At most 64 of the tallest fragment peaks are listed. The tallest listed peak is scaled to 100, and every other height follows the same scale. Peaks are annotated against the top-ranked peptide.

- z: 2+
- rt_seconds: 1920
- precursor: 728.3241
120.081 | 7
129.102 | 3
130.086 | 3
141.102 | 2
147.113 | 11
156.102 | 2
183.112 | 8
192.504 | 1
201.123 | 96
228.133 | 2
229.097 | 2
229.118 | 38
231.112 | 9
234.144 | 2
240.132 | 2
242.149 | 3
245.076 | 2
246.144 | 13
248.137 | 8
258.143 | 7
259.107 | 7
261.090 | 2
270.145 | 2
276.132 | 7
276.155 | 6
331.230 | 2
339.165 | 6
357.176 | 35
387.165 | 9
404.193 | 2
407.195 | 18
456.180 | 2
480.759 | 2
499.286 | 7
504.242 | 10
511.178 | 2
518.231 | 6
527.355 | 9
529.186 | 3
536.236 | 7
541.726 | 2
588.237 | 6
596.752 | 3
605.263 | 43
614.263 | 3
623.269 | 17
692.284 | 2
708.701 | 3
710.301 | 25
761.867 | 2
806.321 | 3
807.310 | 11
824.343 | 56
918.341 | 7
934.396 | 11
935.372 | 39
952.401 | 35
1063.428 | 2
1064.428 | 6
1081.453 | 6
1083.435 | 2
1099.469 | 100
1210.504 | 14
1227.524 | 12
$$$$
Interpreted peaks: imm F (120.081), y1-H2O (129.102), y1-NH3 (130.086), y1 (147.113), a2 (201.123), b2 (229.118), int. LQ (242.149), int. QF-CO (248.137), y2-H2O (258.143), int. EM (261.090), int. QF (276.132), y2 (276.155), b3-H2O (339.165), b3 (357.176), int. QFQ (404.193), y3 (407.195), b4 (504.242), y4-H2O (518.231), y4 (536.236), y9-NH3++ (541.726), y5-H2O (605.263), y10++ (614.263), y5 (623.269), y6-H2O (692.284), y6 (710.301), y7-NH3 (807.310), y7 (824.343), y8-H2O (934.396), y8-NH3 (935.372), y8 (952.401), y9-H2O (1081.453), y9 (1099.469), y10-NH3 (1210.504), y10 (1227.524)
Candidate: DLQFQNSSEMEK (0.99)
Calculated mass: 1454.6348 Da
Precursor error: -0.8 ppm
Protein: C-type lectin domain family 12 member A (CLEC12A, Q5QGZ9)
Position in protein: 9-20
Species: Homo sapiens

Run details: The biological material was derived from Homo sapiens. The experiment used HCD for fragmentation.